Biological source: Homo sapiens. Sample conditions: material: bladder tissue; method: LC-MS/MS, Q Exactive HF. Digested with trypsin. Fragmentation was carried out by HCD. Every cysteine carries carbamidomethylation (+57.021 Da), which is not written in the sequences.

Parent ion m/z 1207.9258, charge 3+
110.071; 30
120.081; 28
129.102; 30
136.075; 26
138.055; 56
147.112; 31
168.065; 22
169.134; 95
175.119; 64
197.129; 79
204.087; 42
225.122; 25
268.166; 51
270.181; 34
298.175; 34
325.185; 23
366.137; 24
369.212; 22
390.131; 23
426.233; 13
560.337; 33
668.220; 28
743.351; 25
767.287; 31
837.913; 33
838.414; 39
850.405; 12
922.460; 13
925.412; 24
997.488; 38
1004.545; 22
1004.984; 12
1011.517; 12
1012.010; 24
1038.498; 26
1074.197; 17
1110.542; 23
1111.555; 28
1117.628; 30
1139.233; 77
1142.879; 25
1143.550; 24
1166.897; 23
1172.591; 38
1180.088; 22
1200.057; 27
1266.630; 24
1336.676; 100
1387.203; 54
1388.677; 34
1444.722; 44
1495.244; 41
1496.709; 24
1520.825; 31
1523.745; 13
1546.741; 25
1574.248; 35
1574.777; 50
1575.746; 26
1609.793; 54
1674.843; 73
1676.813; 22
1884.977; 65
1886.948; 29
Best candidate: [Acetyl]-M[Oxidation]TIAGTTDTPTDVTHHPIPSEEDINFILNEVR
Conf.: high
Elemental formula: C156H245N41O56S; Theoretical neutral mass: 3620.7305 Da; Intensity explained: 38%; From protein: Glycerol-3-phosphate dehydrogenase, mitochondrial (GPD2, P43304); Stretches of unproven order: M1-I3, G5-T6, P10-D12, V13-H15, P17-I18, P19-D23, N25-I27, L28-V31
Fragment matches: 110.07: imm. H | 120.08: imm. F | 175.12: y1 | 298.18: internal IPS | 837.91: y14^2 | 838.41: y14^2 iso1 | 1004.55: y8 | 1011.52: y17^2 | 1012.01: y17^2 iso1 | 1117.63: y9 | 1180.09: y20^2 | 1336.68: y23^2 | 1387.20: y24^2 | 1444.72: y25^2 | 1495.24: y26^2 | 1496.71: b27^2 | 1574.25: y28^2 | 1609.79: y29^2 | 1674.84: y14 | 1884.98: y16